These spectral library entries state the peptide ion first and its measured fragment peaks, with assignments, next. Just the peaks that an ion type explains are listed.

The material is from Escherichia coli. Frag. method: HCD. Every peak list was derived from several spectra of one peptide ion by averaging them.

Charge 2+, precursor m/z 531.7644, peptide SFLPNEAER
120.081 185 F immonium
158.092 43 y1-NH3
175.119 304 y1
183.149 84 internal LP-CO
184.108 21 internal PN-CO
207.113 999 a2
211.144 47 internal LP
212.103 75 internal PN
235.108 421 b2
244.093 24 internal NE
304.163 24 y2
325.187 40 internal LPN
341.145 63 internal PNE
349.659 41 y6-NH3^2+
358.172 212 y6^2+
375.198 88 y3
412.183 34 internal PNEA
414.713 23 y7^2+
454.229 87 internal LPNE
504.243 76 y4
541.227 25 internal PNEAE
601.258 58 y5-NH3
618.286 227 y5
698.312 56 y6-NH3
715.337 950 y6
828.421 147 y7
Confidence in the match: 99%

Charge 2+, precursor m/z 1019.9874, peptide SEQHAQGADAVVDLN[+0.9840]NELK
101.071 216 Q immonium
110.071 999 H immonium
129.102 280 y1-H2O
130.086 204 y1-NH3
147.113 422 y1
181.108 110 internal HA-CO
189.087 94 a2
209.104 280 internal HA
217.082 140 b2
230.077 215 internal N[+0.9840]N
260.197 433 y2
266.125 111 internal QH
315.131 122 internal GADA
345.141 152 b3
359.120 314 internal N[+0.9840]NE
371.230 201 y3-H2O
389.240 133 y3
454.204 513 a4
462.695 106 b9^2+
482.199 599 b4
503.283 524 y4
525.240 331 a5
553.236 606 b5
601.285 97 y5-NH3
618.310 528 y5
681.296 285 b6
731.392 370 y6
738.323 141 b7
809.360 127 b8
846.423 241 y7
924.383 254 b9
945.492 169 y8
995.417 359 b10
1094.490 264 b11
1193.566 107 b12
1308.592 166 b13
Confidence in the match: 85%
Lower-ranked matches: SEQHAQGADAVVDLNN[+0.9840]ELK 15%

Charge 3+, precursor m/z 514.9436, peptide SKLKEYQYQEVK
129.102 999 y1-H2O
130.086 110 y1-NH3
136.076 242 Y immonium
147.113 178 y1
216.135 88 b2
246.181 146 y2
329.218 27 b3
357.215 35 y3-H2O
371.229 29 internal LKE
375.221 43 y3
486.257 53 y4-NH3
503.278 70 y4
509.264 44 parent-NH3^3+
568.346 26 b5-H2O
599.292 26 y9-NH3^2+
607.804 65 y9^2+
649.330 26 b10^2+
655.836 34 y10-NH3^2+
664.347 124 y10^2+
666.345 159 y5
777.375 41 y6-NH3
794.404 39 y6
877.478 26 b7
957.466 45 y7
1086.508 81 y8
Confidence in the match: 99%

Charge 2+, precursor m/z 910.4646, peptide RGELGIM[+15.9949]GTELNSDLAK
129.102 274 y1-H2O
130.087 192 y1-NH3
147.113 351 y1
200.140 86 y2-H2O
218.150 402 y2
228.135 63 internal LN
317.109 81 internal NSD
331.234 248 y3
343.172 82 b3
446.262 94 y4
456.258 82 b4
533.294 116 y5
598.369 203 a6
626.364 189 b6
647.336 80 y6
736.844 40 b14-NH3^2+
745.354 46 b14^2+
760.421 60 y7
773.398 111 b7
878.466 999 parent-CH4SO^2+
901.458 77 parent-H2O^2+
901.954 118 parent-NH3^2+
931.467 68 b9
996.512 152 b10-CH4SO
1060.512 179 b10
1173.597 158 b11
1425.700 217 b14-CH4SO
1489.698 178 b14
1538.787 68 b15-CH4SO
1602.778 49 b15
1673.825 52 b16
Confidence in the match: 99%